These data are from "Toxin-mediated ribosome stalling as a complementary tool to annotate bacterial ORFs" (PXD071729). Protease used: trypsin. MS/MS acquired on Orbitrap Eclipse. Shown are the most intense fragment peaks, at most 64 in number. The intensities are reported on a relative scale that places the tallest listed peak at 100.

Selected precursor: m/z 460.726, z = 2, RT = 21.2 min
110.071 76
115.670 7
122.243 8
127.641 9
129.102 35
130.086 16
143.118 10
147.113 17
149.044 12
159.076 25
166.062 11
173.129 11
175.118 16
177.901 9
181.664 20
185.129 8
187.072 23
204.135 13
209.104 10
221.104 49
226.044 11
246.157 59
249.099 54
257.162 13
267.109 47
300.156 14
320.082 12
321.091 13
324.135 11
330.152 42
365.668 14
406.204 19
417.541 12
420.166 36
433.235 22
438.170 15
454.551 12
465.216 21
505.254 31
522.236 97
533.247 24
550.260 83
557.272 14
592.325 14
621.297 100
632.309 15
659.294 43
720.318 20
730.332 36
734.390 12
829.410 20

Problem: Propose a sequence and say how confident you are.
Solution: DALAGSSGSR
Reliability: 99%
Close rivals: none close

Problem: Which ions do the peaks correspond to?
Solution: a2 (159.08), y1 (175.12), b2 (187.07), b3 (300.16), y4 (406.20), y6 (550.26), y7 (621.30), b8 (659.29), y8 (734.39)

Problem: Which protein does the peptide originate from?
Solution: Conserved protein (Rv1215c, O05316), residues 327 to 336.

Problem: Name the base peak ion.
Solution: m/z: 621.297 | Ion: y7 | Description: the last 7 residues (AGSSGSR), charge 1+

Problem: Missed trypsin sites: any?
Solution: No.

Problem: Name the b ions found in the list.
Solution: b2, b3 and b8.